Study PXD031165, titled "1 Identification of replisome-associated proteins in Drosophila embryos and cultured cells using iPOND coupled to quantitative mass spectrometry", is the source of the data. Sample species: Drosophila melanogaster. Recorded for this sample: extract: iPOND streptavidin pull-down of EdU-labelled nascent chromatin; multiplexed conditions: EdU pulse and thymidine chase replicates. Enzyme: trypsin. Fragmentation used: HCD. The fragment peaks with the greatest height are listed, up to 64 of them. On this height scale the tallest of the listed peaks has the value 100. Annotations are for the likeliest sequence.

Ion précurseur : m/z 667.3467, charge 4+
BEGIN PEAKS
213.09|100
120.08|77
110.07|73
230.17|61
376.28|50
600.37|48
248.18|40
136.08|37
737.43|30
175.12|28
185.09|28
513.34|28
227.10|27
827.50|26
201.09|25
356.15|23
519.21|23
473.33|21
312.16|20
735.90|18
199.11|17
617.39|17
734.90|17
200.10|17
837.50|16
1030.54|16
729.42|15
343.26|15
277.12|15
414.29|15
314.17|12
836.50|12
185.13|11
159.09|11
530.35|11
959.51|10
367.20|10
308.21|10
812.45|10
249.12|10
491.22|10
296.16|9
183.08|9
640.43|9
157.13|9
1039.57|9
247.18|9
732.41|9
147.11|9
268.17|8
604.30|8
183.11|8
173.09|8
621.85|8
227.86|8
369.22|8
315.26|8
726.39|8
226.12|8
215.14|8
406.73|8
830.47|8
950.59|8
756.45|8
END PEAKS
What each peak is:
  110.07 imm. H
  120.08 imm. F
  136.08 imm. Y
  173.09 a2
  183.08 b2-H2O
  201.09 b2
  230.17 intact tag
  296.16 b3-H2O
  312.16 int. VPD
  314.17 b3
  356.15 int. PEE
  367.20 b4-H2O
  369.22 y4²⁺
  376.28 y1
  513.34 y2
  519.21 int. PEEY
  600.37 y3
  737.43 y4
  836.50 y5
Best candidate: EAIAQFEVPDVPEEYIVHSHK(+229.16)
How sure: 90%
Lower-ranked matches: none in contention
Molecular formula: C119[13C]4H185N28[15N]O37; Theoretical neutral mass: 2665.3591 Da; Matched intensity: 45%; Backbone bonds with an ion: 7 of 20; Protein match: GEO09167p1 (Nph, Q9VAC4); Position in protein: 15-35; Neutral mass: 2665.358 Da; Stretches of unproven order: E1-A2, A4-I16